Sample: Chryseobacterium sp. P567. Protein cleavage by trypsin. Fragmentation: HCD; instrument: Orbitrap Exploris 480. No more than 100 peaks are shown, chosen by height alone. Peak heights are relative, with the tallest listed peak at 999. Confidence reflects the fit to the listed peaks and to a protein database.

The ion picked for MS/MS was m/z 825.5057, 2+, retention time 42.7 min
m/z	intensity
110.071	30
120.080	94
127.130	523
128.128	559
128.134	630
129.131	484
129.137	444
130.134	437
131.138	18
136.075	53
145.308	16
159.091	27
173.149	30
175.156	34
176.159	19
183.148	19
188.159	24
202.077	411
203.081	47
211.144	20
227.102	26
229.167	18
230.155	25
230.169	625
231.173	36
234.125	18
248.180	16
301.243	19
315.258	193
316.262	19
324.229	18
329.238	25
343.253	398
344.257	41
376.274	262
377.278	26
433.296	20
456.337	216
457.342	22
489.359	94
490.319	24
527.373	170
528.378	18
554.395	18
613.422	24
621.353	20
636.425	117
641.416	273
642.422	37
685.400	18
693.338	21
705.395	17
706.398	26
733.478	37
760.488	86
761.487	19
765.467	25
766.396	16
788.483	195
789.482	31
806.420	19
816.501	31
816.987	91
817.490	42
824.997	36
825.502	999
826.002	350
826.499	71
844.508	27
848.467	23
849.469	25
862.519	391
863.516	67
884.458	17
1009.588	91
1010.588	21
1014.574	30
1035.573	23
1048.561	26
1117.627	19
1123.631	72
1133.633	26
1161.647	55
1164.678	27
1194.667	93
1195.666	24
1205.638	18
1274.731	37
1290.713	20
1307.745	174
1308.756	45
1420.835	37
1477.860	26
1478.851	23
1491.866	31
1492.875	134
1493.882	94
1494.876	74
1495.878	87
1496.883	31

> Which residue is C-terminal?
K, that is, lysine.

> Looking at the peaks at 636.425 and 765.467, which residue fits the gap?
It works out to 129.042, which fits glutamate (E) (residue mass 129.043).

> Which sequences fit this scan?
[TMT6plex]-ILANFPEFLK[TMT6plex]
Confidence in the match: 99%
Lower-ranked matches: none close

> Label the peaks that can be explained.
y1 at 376.274 | y2 at 489.359 | y3 at 636.425 | y4 at 765.467 | y5 at 862.519 | y6 at 1009.588 | y7 at 1123.631 | y8 at 1194.667 | y9 at 1307.745 | b1 at 343.253 | b2 at 456.337 | b3 at 527.373 | b4 at 641.416 | b5 at 788.483 | b7 at 1014.574 | b8 at 1161.647 | b9 at 1274.731 | y5-H2O at 844.508 | y9-NH3 at 1290.713 | a1 at 315.258 | a4 at 613.422 | a5 at 760.488 | precursor-H2O^2 at 816.501 | precursor-NH3^2 at 816.987 | precursor^2 at 825.502 | int. PE at 227.102 | F immonium at 120.080 | intact tag at 230.169 | reporter ion at 127.130 | reporter ion at 128.128 | reporter ion at 128.134 | reporter ion at 129.131 | reporter ion at 129.137 | reporter ion at 130.134 | reporter ion at 131.138 | intact tag 13C at 231.173 | a1 13C at 316.262 | b1 13C at 344.257 | y1 13C at 377.278 | b2 13C at 457.342 | b3 13C at 528.378 | b4 13C at 642.422 | a5 13C at 761.487 | b5 13C at 789.482 | precursor-NH3^2 13C at 817.490 | precursor^2 13C at 826.002 | precursor^2 13C2 at 826.499 | y5 13C at 863.516 | y6 13C at 1010.588 | y8 13C at 1195.666 | y9 13C at 1308.756